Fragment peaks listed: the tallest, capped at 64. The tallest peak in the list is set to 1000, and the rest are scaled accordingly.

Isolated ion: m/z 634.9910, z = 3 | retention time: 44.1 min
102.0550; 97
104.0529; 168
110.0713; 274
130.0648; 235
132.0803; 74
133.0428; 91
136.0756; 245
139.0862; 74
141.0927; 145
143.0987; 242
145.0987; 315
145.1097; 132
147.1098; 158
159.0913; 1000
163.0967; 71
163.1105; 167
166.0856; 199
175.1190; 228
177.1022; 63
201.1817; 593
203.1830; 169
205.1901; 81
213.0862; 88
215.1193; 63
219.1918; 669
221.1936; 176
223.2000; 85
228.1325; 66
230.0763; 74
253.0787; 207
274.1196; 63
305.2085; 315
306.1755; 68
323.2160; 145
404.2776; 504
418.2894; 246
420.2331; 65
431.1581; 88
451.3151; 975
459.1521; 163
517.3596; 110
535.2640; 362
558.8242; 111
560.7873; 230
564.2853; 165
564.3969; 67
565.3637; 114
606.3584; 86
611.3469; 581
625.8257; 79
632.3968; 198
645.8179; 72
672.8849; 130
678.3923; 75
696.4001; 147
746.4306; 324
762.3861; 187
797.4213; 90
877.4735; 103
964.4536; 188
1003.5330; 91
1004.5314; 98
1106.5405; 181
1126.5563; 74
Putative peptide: [iTRAQ8plex]-VLDNMNDWC[Carbamidomethyl]K[iTRAQ8plex], probability 99%
Modified residues: an iTRAQ 8-plex tag on the N-terminus, carbamidomethylation on C9 and an iTRAQ 8-plex tag on K10
Molecular formula: C68[13C]14H131N21[15N]2O24S2
Precursor mass error: -4.1 ppm
Intensity explained: 37%
Cleavages seen: 8 of 9
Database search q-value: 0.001
Source protein: Probable oligoribonuclease (C7M84_020410, A0A3R7SHS1)
Residues: 89-98
Taxon: Penaeus vannamei
Observed mass: 1901.951 Da
Stretches of unproven order: N6-D7
Annotation: {"451.3151": "y1", "611.3469": "y2", "306.1755": "y2++", "797.4213": "y3", "404.2776": "b1", "517.3596": "b2", "632.3968": "b3", "746.4306": "b4", "877.4735": "b5", "1106.5405": "b7", "104.0529": "M immonium", "133.0428": "C(cam) immonium", "159.0913": "W immonium", "305.2085": "intact tag"}

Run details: The sample under study is from Penaeus vannamei. Recorded for this sample: material: hepatopancreas; treatment: white spot syndrome virus infection; time: 12 h post infection. Protease for the digest: trypsin. Recorded on Q Exactive HF.